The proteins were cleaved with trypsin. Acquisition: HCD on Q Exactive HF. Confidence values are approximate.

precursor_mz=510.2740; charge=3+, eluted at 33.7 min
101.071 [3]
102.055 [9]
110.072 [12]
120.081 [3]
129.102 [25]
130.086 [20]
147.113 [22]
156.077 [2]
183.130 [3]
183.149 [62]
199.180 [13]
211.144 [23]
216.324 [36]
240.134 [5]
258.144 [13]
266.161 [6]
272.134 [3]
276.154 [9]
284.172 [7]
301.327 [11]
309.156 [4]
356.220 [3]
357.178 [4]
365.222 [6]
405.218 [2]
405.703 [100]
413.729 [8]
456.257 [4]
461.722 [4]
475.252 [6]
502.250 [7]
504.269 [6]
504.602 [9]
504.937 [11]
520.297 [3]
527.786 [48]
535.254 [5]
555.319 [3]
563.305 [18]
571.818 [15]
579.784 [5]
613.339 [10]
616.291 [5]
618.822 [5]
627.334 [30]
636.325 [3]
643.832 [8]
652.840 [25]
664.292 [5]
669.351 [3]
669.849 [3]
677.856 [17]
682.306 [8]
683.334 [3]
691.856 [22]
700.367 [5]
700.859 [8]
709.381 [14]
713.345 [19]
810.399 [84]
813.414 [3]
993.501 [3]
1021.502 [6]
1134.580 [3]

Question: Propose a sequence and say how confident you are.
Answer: RDALVRDLDAQEK
Estimated probability: 99%

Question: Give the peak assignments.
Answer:
101.07 → imm. Q
102.06 → imm. E
129.10 → y1-H2O
130.09 → y1-NH3
147.11 → y1
258.14 → y2-H2O
272.13 → b2
276.15 → y2
356.22 → b6^2+
405.22 → b7-NH3^2+
413.73 → b7^2+
456.26 → b4
475.25 → y4
504.27 → prec-H2O^3+
504.60 → prec-NH3^3+
504.94 → prec-NH3^3+ iso1
527.79 → b9^2+
563.31 → b10^2+
618.82 → b11-NH3^2+
627.33 → b11^2+
677.86 → y12-H2O^2+
691.86 → b12^2+

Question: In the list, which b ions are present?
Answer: b2, b4, b6, b7, b9, b10, b11 and b12.

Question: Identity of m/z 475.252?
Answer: The m/z 475.252 peak is y4, meaning the last 4 residues (AQEK), charge 1+.

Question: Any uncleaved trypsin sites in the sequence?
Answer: No cut occurred after R1 and R6, so the count is 2.